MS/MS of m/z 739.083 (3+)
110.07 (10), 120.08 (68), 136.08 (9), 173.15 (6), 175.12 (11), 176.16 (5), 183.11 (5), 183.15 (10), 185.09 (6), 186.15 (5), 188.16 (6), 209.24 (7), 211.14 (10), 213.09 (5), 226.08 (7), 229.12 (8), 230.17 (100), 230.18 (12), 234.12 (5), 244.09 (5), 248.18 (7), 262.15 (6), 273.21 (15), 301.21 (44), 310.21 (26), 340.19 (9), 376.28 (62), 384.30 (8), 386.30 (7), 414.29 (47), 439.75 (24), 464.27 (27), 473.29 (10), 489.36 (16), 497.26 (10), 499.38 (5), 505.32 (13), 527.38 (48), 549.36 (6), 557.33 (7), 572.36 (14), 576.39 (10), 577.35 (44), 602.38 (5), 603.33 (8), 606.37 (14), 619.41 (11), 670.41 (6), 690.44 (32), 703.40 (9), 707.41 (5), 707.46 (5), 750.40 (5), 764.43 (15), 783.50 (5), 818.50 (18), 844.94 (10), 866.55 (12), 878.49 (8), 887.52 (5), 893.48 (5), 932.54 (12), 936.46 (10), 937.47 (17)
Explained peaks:
- 376.28: y_1
- 619.41: y_3
- 310.21: y_3(2+)
- 878.49: y_6
- 439.75: y_6(2+)
- 497.26: y_7(2+)
- 844.94: y_13(2+)
- 301.21: b_1
- 414.29: b_2
- 527.38: b_3
- 866.55: b_6
- 602.38: y_3-17
- 273.21: a_1
- 386.30: a_2
- 499.38: a_3
- 340.19: int(PLE)
- 230.17: intact tag
Proposed peptide: (+229.16)-ALLPLELQDDGSDSRK(+229.16) (0.99)
PTMs: a TMT 6/10/11-plex tag on the N-terminus and a TMT 6/10/11-plex tag on K16
Monoisotopic mass: 2214.2262 Da
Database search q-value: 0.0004
Organism: Homo sapiens
Stretches of unproven order: P4-E6, L7-D9, G11-D13, S14-R15

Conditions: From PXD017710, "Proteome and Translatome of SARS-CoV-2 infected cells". The sample derives from Homo sapiens. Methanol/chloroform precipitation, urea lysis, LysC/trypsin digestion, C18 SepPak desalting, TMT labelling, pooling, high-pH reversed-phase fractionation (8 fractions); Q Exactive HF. Sample conditions: run type: fraction series; material: cells; fraction: 4. Protease used: trypsin. Mass spectrometer Q Exactive HF, fragmentation HCD.